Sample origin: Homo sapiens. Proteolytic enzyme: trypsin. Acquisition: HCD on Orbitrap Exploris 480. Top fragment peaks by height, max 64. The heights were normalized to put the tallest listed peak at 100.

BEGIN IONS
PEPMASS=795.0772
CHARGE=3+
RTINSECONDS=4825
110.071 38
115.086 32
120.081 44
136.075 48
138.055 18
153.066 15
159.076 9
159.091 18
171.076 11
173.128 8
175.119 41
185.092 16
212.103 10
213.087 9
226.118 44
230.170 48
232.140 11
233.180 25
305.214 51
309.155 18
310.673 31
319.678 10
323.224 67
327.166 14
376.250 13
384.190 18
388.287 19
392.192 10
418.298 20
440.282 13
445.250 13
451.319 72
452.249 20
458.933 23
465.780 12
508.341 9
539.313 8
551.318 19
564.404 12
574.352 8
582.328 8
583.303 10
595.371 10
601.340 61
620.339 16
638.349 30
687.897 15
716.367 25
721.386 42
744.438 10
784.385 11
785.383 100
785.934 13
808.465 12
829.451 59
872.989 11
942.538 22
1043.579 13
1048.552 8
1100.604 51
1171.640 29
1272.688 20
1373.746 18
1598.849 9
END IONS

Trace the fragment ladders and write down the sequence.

The 3+ precursor ion, m/z 795.0772, has neutral mass 2382.210 Da.

y series (read from the C-terminus; start 19.018, water plus a proton):
y1 175.119: +156.101 = R
y2 232.140: +57.021 = G
y4 445.250: +213.110 = perhaps G + R, or N + V (order unknown)
y ion 601.340: +156.090 = perhaps R, or G + V (order unknown)
y ion 716.367: +115.027 = D
y ion 829.451: +113.084 = L/I
y ion 942.538: +113.087 = L/I
y ion 1043.579: +101.041 = T
y ion 1100.604: +57.025 = G
y ion 1171.640: +71.036 = A
y ion 1272.688: +101.048 = T
y ion 1373.746: +101.058 = T
y ion 1598.849: +225.103 = perhaps P + Q (order unknown)
What is left from the last y ion to MH+: 784.37 = residues left unassigned

b series, N-terminal end first, starting from the mass of a proton (1.007):
b1 452.249: +451.242 = M(+15.99) with the terminal +304.21
b2 551.318: +99.069 = V
b3 638.349: +87.031 = S
b4 785.383: +147.034 = M(+15.99)

Combined: (+304.21)-M(+15.99)VSM(+15.99)<gap 225.103>TTAGTLLD<gap 156.090><gap 213.110>GR. These steps give only the mass of each gap. L = Leu or Ile.

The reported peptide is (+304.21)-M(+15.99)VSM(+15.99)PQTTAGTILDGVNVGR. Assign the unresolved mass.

PQ weighs 225.111, for the gap of 225.103.
GV weighs 156.090, for the gap of 156.090.
NV weighs 213.111, for the gap of 213.110.
Whole peptide: calculated 2382.221 Da, measured 2382.210.

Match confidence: 99%
Annotated peaks:
785.383,b4
601.340,y6
829.451,y8
1100.604,y11
305.214,whole tag
721.386,b4-CH4SO
175.119,y1
638.349,b3
1171.640,y12
716.367,y7
942.538,y9
452.249,b1
1272.688,y13
551.318,b2
309.155,internal-PQT-H2O
1373.746,y14
620.339,b3-H2O
327.166,internal-PQT
1043.579,y10
445.250,y4
232.140,y2
1598.849,y16
574.352,b3-CH4SO